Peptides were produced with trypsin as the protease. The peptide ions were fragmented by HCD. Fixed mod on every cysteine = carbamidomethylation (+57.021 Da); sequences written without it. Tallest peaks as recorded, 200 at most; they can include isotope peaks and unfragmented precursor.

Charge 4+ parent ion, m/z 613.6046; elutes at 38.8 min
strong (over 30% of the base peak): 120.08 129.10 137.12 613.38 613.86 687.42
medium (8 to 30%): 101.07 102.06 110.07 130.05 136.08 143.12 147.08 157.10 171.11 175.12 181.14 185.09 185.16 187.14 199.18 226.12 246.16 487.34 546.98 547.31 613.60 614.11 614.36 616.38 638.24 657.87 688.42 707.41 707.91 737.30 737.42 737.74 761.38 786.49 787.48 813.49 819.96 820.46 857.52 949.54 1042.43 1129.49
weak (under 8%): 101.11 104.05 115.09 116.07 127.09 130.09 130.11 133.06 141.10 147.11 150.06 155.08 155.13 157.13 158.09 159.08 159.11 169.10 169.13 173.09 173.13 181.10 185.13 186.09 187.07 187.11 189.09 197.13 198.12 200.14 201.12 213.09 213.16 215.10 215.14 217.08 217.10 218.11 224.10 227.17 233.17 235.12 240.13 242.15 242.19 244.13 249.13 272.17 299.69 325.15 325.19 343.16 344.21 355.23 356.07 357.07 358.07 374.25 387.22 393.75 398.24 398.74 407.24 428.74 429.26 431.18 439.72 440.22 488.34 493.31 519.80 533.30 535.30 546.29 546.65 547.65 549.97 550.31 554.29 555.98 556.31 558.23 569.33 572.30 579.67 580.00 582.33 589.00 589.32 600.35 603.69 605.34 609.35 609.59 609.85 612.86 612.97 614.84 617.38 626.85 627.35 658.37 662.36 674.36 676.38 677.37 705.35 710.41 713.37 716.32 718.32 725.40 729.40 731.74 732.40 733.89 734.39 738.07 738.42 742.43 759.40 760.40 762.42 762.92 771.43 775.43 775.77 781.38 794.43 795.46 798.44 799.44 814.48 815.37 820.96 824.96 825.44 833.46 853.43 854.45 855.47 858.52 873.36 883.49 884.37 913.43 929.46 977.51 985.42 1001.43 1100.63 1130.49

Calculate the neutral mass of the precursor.
Using (m/z − 1.00728) × 4, the mass is 2450.389 Da.

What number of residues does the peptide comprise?
The peptide is 22 residues long.

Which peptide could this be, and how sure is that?
1. KLKEDKAPQVDVDKAVAELKAR | 99%

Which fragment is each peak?
  101.07 immonium Q
  101.11 a1
  102.06 immonium E
  158.09 y1-NH3
  175.12 y1
  242.15 internal AVA
  242.19 b2
  246.16 y2
  299.69 y5-H2O++
  325.19 internal PQV
  343.16 internal QVD
  344.21 y6++
  374.25 y3
  393.75 y7++
  398.24 b7-H2O++
  398.74 b7-NH3++
  407.24 b7++
  429.26 y8++
  487.34 y4
  488.34 y4 isotope
  493.31 y9++
  519.80 b9++
  546.98 y15+++
  547.31 y15+++ isotope
  547.65 y15+++ 2nd isotope
  555.98 b15+++
  569.33 b10++
  589.00 b16+++
  609.35 p-NH3++++
  609.59 p-NH3++++ isotope
  609.85 p-NH3++++ 2nd isotope
  616.38 y5
  617.38 y5 isotope
  626.85 b11++
  627.35 b11++ isotope
  657.87 y12++
  658.37 y12++ isotope
  676.38 b12++
  687.42 y6
  688.42 y6 isotope
  707.41 y13++
  707.91 y13++ isotope
  733.89 b13++
  734.39 b13++ isotope
  737.42 y20+++
  762.92 y14-NH3++
  771.43 y14++
  786.49 y7
  813.49 b7
  819.96 y15++
  820.46 y15++ isotope
  820.96 y15++ 2nd isotope
  833.46 b15++
  855.47 y16++
  857.52 y8
  1100.63 y10

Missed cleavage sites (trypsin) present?
Missed sites: 5, after K1, K3, K6, K14 and K20.